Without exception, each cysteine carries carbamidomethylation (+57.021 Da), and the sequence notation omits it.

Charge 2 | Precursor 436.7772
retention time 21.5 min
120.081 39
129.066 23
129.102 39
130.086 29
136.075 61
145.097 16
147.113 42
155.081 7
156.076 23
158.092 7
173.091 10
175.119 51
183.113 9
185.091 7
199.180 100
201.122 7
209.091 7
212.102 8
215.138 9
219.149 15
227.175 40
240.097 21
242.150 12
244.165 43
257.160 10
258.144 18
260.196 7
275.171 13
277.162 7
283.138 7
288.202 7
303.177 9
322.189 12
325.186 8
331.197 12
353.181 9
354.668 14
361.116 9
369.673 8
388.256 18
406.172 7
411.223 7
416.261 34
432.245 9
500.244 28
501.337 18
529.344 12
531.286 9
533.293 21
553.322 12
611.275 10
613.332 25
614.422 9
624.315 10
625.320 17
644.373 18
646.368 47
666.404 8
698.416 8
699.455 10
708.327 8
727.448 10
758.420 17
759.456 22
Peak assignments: y(1) +K at 147.113; y(3) +PS at 331.197; y(4) +T at 432.245; y(5) +T at 533.293; y(6) +L at 646.368; y(7) +L at 759.456; b(2) +LL at 227.175; y(1)-H2O at 129.102; y(1)-NH3 at 130.086; y(5)-H2O^2 at 258.144; a(2) at 199.180
Top hit: LLLTTPSK
ID confidence: 60%
Other contenders: ILLTTSPK, 25%; LLEEKLK, 5%
More than one peptide fits the precursor and some of the fragments.

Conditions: Species of origin: Mus musculus. Sample conditions: material: prostate tissue small extracellular vesicles; extract: ultracentrifugation with iodixanol density cushion. Cleaved with trypsin. Measured on Q Exactive HF (HCD).